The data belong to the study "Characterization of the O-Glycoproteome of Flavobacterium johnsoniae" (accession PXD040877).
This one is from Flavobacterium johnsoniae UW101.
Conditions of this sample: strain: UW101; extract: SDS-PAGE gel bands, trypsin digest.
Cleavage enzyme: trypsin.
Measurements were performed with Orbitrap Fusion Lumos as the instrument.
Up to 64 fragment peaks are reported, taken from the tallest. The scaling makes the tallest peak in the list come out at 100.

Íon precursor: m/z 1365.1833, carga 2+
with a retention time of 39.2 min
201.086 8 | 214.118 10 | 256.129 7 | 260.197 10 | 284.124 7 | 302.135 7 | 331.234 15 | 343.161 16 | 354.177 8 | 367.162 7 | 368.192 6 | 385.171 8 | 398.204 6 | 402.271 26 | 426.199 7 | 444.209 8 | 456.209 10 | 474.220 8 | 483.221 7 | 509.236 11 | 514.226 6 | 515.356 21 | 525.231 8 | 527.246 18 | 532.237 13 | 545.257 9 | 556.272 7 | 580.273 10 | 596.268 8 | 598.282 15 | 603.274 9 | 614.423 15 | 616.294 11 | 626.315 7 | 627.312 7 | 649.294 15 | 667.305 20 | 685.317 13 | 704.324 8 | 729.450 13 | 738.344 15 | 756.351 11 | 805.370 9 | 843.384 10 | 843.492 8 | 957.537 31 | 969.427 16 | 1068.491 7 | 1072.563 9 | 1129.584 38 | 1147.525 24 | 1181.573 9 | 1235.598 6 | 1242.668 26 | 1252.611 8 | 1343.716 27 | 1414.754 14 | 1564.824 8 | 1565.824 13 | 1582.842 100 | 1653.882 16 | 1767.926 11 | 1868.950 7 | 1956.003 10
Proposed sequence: AAAETTASASTNAPAATLGDNNDVLAALK
Confidence in the match: confident
Modifications: none; Elemental formula: C113H189N33O45; Precursor mass error: +0.2 ppm; Share of listed intensity explained: 69%; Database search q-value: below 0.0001; Source protein: 30S ribosomal protein S1 (rpsA, A5FG81); Precursor neutral mass: 2728.352 Da; Residues the ladder does not order: S8-A9, S10-T11, P14-A15, L28-K29
Peaks accounted for: 201.09 is internal AE, 214.12 is b_3, 260.20 is y_2, 284.12 is internal AET-H2O, 302.14 is internal AET, 331.23 is y_3, 343.16 is b_4, 354.18 is internal NAPA, 402.27 is y_4, 426.20 is b_5-H2O, 444.21 is b_5, 515.36 is y_5, 527.25 is b_6-H2O, 545.26 is b_6, 598.28 is b_7-H2O, 614.42 is y_6, 616.29 is b_7, 685.32 is b_8-H2O, 729.45 is y_7, 756.35 is b_9-H2O, 843.38 is b_10-H2O, 843.49 is y_8, 957.54 is y_9, 1072.56 is y_10, 1129.58 is y_11, 1147.53 is b_13, 1242.67 is y_12, 1343.72 is y_13, 1414.75 is y_14, 1564.82 is y_16-H2O, 1565.82 is y_16-NH3, 1582.84 is y_16, 1653.88 is y_17, 1767.93 is y_18, 1956.00 is y_20